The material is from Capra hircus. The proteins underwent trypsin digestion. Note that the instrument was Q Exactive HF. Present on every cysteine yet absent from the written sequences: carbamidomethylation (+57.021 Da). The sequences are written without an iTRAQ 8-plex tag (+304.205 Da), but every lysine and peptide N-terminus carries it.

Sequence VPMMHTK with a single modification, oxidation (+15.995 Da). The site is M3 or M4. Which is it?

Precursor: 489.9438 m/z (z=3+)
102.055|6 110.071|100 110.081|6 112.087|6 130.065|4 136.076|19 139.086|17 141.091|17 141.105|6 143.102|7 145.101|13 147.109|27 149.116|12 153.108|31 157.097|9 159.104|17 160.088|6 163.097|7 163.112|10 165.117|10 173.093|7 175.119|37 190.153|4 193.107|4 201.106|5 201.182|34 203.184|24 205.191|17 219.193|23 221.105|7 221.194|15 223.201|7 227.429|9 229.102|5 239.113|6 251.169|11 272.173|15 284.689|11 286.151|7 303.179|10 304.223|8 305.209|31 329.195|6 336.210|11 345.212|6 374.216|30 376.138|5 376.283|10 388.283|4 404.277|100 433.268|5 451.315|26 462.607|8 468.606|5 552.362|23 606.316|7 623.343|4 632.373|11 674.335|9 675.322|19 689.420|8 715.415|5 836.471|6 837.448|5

Ion(s) b3+ at 632.373 and y4+ at 836.471: match for M4, no match for M3. VPMM(ox)HTK, modified at M4.

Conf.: 85%
Next best: VPM(ox)MHTK 10%
Annotated peaks, taking the likeliest candidate:
451.315 y1+ +K
552.362 y2+ +T
689.420 y3+ +H
345.212 y3++
836.471 y4+ +M(ox)
404.277 b1+ +V
632.373 b3+ +PM
336.210 y3-H2O++
376.283 a1+
110.071 imm H
305.209 tag ion